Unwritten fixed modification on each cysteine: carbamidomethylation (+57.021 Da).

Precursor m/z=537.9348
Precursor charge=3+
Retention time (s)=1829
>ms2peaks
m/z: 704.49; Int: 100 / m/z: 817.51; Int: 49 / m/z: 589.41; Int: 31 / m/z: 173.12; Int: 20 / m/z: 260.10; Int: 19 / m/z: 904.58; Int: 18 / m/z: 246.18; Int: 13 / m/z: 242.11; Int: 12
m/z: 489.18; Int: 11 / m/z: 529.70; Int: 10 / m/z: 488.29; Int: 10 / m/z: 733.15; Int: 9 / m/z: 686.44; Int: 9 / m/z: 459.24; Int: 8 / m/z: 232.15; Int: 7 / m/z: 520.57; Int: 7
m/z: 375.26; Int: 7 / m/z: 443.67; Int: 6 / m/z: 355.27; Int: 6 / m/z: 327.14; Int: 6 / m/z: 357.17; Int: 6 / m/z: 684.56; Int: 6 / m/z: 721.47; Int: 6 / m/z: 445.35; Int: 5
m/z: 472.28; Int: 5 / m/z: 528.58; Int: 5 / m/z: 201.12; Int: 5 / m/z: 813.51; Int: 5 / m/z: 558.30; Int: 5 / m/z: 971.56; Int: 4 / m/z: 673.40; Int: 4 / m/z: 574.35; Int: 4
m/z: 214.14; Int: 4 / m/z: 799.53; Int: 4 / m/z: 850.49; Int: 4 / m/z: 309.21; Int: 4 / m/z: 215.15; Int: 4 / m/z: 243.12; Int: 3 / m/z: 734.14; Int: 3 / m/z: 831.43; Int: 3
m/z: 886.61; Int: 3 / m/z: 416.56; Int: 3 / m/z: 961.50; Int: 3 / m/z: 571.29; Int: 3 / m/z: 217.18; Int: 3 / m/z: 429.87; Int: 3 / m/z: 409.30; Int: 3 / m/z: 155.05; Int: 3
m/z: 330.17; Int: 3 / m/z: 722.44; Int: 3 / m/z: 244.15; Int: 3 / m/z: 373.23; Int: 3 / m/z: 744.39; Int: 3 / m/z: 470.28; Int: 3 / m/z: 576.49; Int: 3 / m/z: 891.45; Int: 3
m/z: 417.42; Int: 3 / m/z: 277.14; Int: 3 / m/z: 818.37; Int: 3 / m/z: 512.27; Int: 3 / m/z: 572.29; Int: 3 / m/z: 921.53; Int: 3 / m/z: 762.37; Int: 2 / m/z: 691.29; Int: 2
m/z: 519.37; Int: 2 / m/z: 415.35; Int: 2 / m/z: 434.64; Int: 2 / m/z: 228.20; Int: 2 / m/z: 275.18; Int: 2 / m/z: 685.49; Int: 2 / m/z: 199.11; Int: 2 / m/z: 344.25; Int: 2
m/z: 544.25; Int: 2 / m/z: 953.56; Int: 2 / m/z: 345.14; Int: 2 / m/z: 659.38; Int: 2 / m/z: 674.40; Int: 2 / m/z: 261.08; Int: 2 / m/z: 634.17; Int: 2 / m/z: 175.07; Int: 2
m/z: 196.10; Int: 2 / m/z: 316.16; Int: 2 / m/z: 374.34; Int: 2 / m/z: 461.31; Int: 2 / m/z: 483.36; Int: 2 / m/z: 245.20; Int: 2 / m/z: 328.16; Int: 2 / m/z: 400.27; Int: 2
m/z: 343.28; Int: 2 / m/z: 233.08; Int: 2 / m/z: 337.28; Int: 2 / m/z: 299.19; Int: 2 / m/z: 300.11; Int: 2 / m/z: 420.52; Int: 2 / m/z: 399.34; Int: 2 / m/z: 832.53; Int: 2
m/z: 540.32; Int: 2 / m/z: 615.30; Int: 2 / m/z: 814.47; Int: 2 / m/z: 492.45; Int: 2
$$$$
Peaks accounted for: y2 (275.18), y4 (445.35), y5 (574.35), y6 (721.47), y7 (850.49), y8 (921.53), y13 3+ (489.18), b6 (691.29), b7 (762.37), b8 (891.45), y6-NH3 (704.49), y8-NH3 (904.58), a2 (217.18), y13 2+ or b13 2+ (733.15), y6 M+1 (722.44)
ID: FPTDTEAEFEAVKK
Assignment confidence: 0.99
Next best: none
Formula: C73H110N16O25; Theoretical neutral mass: 1610.7828 Da; Precursor error: -0.1 ppm; Bonds covered: 7 of 13; Observed mass: 1610.783 Da

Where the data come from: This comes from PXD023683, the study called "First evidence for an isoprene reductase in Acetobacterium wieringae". Conditions of this sample: organism: enrichment culture (Acetobacterium wieringae and Comamonas sp.); material: cells; medium: H2/bicarbonate minimal medium; treatment: isoprene; time: 10 days. Protease for the digest: trypsin. Mass spectrometer: Orbitrap Fusion Lumos. Fragmentation method: HCD. The fragment scans are low resolution (about ±0.5 m/z).